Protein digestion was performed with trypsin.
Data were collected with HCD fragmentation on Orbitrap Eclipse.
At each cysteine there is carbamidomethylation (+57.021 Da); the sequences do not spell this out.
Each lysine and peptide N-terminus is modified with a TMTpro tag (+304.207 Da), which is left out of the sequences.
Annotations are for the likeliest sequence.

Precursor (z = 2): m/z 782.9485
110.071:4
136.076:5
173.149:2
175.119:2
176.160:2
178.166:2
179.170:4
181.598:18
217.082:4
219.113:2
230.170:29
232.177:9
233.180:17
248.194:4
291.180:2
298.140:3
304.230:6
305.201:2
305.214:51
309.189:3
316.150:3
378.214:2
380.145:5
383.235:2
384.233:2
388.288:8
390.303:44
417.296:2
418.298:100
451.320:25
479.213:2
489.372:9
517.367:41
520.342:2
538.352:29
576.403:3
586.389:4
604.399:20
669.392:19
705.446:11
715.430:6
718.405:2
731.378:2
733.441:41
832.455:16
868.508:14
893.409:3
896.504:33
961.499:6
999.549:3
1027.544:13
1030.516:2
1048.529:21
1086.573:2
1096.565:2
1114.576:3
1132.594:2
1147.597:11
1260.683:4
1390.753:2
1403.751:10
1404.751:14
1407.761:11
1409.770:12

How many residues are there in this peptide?
Its length is 8 residues.

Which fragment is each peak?
451.320 -> y1, 538.352 -> y2, 669.392 -> y3, 832.455 -> y4, 961.499 -> y5, 1048.529 -> y6, 1147.597 -> y7, 418.298 -> b1, 517.367 -> b2, 604.399 -> b3, 733.441 -> b4, 896.504 -> b5, 1027.544 -> b6, 1114.576 -> b7, 520.342 -> y2-H2O, 1030.516 -> y6-H2O, 586.389 -> b3-H2O, 715.430 -> b4-H2O, 1096.565 -> b7-H2O, 390.303 -> a1, 489.372 -> a2, 576.403 -> a3, 705.446 -> a4, 868.508 -> a5, 999.549 -> a6, 217.082 -> internal SE, 298.140 -> internal VSE-H2O, 316.150 -> internal VSE, 380.145 -> internal SEY, 479.213 -> internal VSEY, 136.076 -> immonium Y, 305.214 -> whole tag

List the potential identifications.
- LVSEYMSK, 99%

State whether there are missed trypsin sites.
It has none.